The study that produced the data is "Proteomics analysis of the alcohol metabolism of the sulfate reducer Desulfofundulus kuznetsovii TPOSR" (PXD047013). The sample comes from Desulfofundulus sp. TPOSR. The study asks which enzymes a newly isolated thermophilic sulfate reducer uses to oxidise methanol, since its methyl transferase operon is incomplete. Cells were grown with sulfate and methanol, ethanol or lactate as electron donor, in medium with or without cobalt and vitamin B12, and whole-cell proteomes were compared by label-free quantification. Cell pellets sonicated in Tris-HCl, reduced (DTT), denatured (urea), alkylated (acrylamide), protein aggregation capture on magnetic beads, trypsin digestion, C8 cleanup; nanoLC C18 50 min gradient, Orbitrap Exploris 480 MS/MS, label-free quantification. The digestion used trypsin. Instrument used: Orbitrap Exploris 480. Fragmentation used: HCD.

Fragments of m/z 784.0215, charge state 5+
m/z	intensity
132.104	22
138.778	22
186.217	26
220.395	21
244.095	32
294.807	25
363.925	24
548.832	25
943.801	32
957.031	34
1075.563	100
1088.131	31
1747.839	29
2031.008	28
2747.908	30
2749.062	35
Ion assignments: none made
Possible peptides: none found